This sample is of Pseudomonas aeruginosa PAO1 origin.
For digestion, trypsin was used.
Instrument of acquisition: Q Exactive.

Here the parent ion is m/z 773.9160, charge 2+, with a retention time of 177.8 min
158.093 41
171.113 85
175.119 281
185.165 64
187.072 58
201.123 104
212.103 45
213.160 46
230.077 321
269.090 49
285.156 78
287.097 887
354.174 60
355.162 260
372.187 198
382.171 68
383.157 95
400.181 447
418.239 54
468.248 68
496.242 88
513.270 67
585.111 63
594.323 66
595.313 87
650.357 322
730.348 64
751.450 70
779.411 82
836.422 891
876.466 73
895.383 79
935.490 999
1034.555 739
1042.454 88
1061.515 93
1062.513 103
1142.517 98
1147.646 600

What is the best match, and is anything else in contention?
  DNGLLVVGEAGSLFR, 99%

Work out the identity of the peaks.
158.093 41 y1-NH3
171.113 85 internal GL
175.119 281 y1
185.165 64 internal LV-CO
187.072 58 internal GE
201.123 104 internal SL
212.103 45 none
213.160 46 internal LV
230.077 321 b2
269.090 49 b3-H2O
285.156 78 internal NGL
287.097 887 b3
354.174 60 none
355.162 260 none
372.187 198 a4
382.171 68 b4-H2O
383.157 95 b4-NH3
400.181 447 b4
418.239 54 y3-NH3
468.248 68 y9^2+
496.242 88 b5-NH3
513.270 67 b5
585.111 63 none
594.323 66 b6-H2O
595.313 87 b6-NH3
650.357 322 y6
730.348 64 none
751.450 70 none
779.411 82 y7
836.422 891 y8
876.466 73 none
895.383 79 none
935.490 999 y9
1034.555 739 y10
1042.454 88 none
1061.515 93 none
1062.513 103 none
1142.517 98 none
1147.646 600 y11

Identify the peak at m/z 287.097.
The m/z 287.097 peak is b3, meaning the first 3 residues (DNG), charge 1+.

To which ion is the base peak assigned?
The ion y9 accounts for m/z 935.490: the last 9 residues (VGEAGSLFR), charge 1+.

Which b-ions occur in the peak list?
b2, b3, b4 and b5.